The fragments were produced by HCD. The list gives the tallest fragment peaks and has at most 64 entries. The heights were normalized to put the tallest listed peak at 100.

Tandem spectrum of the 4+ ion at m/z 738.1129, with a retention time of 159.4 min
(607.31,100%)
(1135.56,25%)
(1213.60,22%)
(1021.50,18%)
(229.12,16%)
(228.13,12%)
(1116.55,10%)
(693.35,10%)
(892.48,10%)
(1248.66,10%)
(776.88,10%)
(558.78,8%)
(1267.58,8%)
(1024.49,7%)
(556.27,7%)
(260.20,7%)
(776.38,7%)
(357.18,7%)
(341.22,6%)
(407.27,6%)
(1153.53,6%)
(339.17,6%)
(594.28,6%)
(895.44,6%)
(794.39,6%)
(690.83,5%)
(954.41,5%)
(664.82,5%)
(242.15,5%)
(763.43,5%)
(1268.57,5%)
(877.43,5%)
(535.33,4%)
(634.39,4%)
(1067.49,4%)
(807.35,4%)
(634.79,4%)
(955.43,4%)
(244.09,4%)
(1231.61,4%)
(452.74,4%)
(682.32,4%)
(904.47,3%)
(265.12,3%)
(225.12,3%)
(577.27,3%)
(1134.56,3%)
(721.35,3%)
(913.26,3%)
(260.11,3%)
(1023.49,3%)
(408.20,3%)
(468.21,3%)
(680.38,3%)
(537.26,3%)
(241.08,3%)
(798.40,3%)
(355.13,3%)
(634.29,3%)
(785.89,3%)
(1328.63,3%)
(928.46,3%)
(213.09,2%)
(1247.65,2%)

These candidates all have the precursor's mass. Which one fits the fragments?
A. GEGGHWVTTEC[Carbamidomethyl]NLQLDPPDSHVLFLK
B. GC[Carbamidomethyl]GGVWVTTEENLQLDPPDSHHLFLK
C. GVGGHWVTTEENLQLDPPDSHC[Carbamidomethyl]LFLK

C, that is, GVGGHWVTTEENLQLDPPDSHC[Carbamidomethyl]LFLK. The number of matched b and y ions is 3 for A, 2 for B and 24 for C.

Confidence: 0.99
Identified fragments: 260.20 y2; 407.27 y3; 680.38 y5; 904.47 y7; 452.74 y7 2+; 1116.55 y9; 558.78 y9 2+; 1213.60 y10; 607.31 y10 2+; 1328.63 y11; 664.82 y11 2+; 721.35 y12 2+; 408.20 b5; 594.28 b6; 693.35 b7; 794.39 b8; 895.44 b9; 1024.49 b10; 1153.53 b11; 577.27 b11 2+; 1267.58 b12; 634.29 b12 2+; 690.83 b13 2+; 1023.49 b19 2+; 776.88 y13-NH3 2+; 776.38 b8-H2O; 877.43 b9-H2O; 682.32 b13-NH3 2+; 213.09 DP internal; 228.13 NL internal; 229.12 LD internal; 242.15 LQ internal; 244.09 EN internal; 339.17 ENL-H2O internal; 357.18 ENL internal; 634.79 b12 2+ M+1